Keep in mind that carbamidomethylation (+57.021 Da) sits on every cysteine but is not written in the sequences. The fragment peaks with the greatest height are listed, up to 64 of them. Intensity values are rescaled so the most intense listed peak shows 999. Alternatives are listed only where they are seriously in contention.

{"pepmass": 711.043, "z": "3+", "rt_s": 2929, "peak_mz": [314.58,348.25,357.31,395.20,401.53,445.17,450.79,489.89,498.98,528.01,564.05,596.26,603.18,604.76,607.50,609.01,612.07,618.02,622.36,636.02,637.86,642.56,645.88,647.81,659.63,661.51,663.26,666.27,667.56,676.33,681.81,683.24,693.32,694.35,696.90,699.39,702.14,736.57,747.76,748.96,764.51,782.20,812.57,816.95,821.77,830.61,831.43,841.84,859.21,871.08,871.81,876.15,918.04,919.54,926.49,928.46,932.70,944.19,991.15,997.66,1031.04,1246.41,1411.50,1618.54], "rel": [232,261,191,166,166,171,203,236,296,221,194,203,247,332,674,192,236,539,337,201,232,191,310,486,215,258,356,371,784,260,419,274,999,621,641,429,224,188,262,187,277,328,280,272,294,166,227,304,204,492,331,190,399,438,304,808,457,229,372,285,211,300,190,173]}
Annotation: 607.50 (y11++), 928.46 (y17++), 603.18 (b5+), 666.27 (b12++), 401.53 (y7++ or y3+), 830.61 (y15++ or b15++)
Ranked matches:
1. FQPVMVSEPSVEDTIAILR (90%)
Modified residues: none; Formula: C95H155N23O30S; Calculated monoisotopic mass: 2130.1031 Da; Share of listed intensity explained: 12%; Bond coverage: 4 of 18; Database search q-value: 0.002; Taxon: Akkermansia muciniphila; Precursor neutral mass: 2130.107 Da; Stretches of unproven order: F1-Q2, P3-M5, V6-E8, P9-E12, D13-R19

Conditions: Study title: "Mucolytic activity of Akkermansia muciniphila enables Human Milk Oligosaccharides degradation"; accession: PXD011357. Source organism: Akkermansia muciniphila ATCC BAA-835. The study asks whether Akkermansia muciniphila can grow on human milk and degrade human milk oligosaccharides using its mucin-degrading enzymes. Label-free proteomics compared cells grown in basal medium with purified mucin (15 h) against cells grown with 10% human milk (48 h), with 4 biological replicates each and each gel lane cut into three slices. Experimental condition: strain: Muc T (ATCC BAA-835); material: cells; genotype: wild type; medium: basal medium with 0.5% purified mucin; time: 15 h. Cleaved with trypsin. Fragmentation by CID; spectra measured on LTQ Orbitrap. The fragment scans are low resolution (about ±0.5 m/z).